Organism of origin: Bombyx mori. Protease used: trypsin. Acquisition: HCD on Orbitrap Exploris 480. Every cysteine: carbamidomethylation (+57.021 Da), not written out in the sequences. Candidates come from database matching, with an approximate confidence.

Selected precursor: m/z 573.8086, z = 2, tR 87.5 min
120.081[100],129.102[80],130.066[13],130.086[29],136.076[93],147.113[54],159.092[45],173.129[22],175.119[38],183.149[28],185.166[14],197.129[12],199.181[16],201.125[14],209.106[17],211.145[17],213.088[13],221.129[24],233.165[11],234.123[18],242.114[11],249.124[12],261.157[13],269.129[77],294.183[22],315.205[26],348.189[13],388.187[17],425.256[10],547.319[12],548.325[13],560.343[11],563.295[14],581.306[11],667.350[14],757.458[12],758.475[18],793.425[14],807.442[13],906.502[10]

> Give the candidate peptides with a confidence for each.
#1 (pyro)-QLYAQVISNK (0.90)

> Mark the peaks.
y1-H2O 129.102
y1-NH3 130.086
immonium Y 136.076
y1 147.113
a2 197.129
y2 261.157
y3 348.189
b3 388.187
y5 560.343

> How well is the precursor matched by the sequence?
Compared with the calculated m/z (573.8113), the error amounts to -4.7 ppm.

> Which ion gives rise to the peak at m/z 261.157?
Assignment for m/z 261.157: y2, i.e. the last 2 residues (NK), charge 1+.

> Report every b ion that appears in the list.
b3.